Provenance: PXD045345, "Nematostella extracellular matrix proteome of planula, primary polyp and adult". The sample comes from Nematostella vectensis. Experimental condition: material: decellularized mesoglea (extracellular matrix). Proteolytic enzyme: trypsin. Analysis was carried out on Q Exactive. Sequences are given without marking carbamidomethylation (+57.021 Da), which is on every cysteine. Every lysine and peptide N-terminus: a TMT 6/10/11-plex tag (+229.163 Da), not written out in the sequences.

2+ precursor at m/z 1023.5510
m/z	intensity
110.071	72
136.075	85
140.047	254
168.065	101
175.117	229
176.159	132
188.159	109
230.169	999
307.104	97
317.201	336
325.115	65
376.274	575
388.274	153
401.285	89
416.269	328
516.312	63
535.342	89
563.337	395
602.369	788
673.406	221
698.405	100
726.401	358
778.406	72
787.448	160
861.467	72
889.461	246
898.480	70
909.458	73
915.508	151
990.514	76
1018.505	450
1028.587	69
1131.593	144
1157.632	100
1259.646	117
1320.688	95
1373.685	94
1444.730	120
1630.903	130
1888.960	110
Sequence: SVFYYEIQNAPEK
Confidence in the match: confident, 99%
Formula: C90[13C]8H146N18[15N]2O27; Error: -0.0 ppm; Share of listed intensity explained: 80%; Organism: Nematostella vectensis
Fragment matches: {"230.17": "intact tag", "602.37": "y3", "376.27": "y1", "1018.51": "b6", "563.34": "b3", "726.40": "b4", "317.20": "b1", "416.27": "b2", "889.46": "b5", "673.41": "y4", "787.45": "y5", "388.27": "a2", "915.51": "y6", "1131.59": "b7", "1444.73": "b10", "1259.65": "b8", "698.41": "a4", "1157.63": "y8", "1320.69": "y9", "1373.69": "b9", "535.34": "a3", "136.08": "Imm-Y", "990.51": "a6", "861.47": "a5", "898.48": "y6-NH3", "1028.59": "y7"}